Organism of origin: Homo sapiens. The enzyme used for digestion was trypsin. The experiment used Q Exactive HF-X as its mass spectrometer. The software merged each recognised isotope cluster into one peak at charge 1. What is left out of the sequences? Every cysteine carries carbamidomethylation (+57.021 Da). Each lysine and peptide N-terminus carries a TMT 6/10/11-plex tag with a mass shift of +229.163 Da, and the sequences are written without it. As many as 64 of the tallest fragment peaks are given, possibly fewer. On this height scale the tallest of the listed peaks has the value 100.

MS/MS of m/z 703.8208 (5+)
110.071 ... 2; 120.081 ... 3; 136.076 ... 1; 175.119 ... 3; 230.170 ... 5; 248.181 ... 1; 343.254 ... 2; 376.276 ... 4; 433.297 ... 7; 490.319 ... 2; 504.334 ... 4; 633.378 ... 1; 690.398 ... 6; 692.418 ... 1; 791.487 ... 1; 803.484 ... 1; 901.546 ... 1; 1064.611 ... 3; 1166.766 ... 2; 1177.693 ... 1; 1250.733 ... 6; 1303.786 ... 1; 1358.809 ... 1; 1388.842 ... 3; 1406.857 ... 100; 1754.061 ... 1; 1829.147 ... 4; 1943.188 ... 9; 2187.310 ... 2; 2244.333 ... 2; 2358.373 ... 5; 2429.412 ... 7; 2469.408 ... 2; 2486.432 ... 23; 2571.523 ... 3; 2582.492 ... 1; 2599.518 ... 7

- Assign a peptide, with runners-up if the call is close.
  GKELSGLGSALKNPFGNAGLLLGEAGK - near certain

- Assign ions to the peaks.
  120.081 = immonium F, 230.170 = intact tag, 376.276 = y1, 433.297 = y2, 504.334 = y3, 633.378 = y4, 690.398 = y5, 803.484 = y6, 1177.693 = y20-H2O++, 1358.809 = b10, 1829.147 = b12, 1943.188 = b13, 2187.310 = b15, 2244.333 = b16, 2358.373 = b17, 2429.412 = b18, 2469.408 = b19-NH3, 2486.432 = b19, 2571.523 = a20, 2582.492 = b20-NH3, 2599.518 = b20

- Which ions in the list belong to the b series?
  b10, b12, b13, b15, b16, b17, b18, b19 and b20.